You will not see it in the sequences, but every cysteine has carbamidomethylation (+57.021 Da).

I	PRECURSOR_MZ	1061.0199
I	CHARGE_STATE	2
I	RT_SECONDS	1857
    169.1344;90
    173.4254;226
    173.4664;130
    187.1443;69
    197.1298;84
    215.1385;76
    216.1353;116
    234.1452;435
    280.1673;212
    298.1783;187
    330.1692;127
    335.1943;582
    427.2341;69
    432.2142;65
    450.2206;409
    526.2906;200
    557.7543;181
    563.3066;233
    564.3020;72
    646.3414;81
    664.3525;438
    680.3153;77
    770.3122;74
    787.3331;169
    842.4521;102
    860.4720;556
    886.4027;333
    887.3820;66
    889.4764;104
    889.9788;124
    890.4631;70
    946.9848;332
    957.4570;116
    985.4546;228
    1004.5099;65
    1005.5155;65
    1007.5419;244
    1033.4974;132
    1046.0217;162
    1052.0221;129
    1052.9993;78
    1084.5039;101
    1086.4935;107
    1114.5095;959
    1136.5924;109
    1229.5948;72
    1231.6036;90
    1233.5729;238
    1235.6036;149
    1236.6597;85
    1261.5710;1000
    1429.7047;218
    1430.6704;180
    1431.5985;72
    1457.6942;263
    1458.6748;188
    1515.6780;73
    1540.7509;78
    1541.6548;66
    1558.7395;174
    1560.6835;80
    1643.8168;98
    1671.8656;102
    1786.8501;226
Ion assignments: b11 = 1261.5710, b10 = 1114.5095, y3 = 335.1943, y8 = 860.4720, y6 = 664.3525, y2 = 234.1452, y4 = 450.2206, b8 = 886.4027, y17++ = 946.9848, b13 = 1457.6942, y9 = 1007.5419, a11 = 1233.5729, y5 = 563.3066, b9 = 985.4546, b16 = 1786.8501, a13 = 1429.7047, internal-PVT-H2O = 280.1673, internal-PVTLD = 526.2906, internal-PVT = 298.1783, b10++ = 557.7543, b14 = 1558.7395, b7 = 787.3331, parent-H2O++ = 1052.0221, internal-TLD = 330.1692, y16++ iso1 = 889.9788, y2-H2O = 216.1353, y10 = 1136.5924, y16++ = 889.4764, y8-H2O = 842.4521, internal-PV-CO = 169.1344, internal-PV = 197.1298, y6-H2O = 646.3414, b14-H2O = 1540.7509, internal-TL = 215.1385, internal-TL-CO = 187.1443, y18++ = 1004.5099, y4-H2O = 432.2142
Plausible peptides:
1. (+26.02)-SDDRTGEVVEFPVTLDTSK (confidence 0.60)
2. other (confidence 0.40)
Precursor neutral mass: 2120.025 Da

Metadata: The analysed material came from Fusobacterium nucleatum subsp. nucleatum ATCC 23726. Recorded for this sample: strain: ATCC 23726. Protein cleavage by trypsin. Instrument used: Orbitrap Fusion. Fragmentation used: HCD.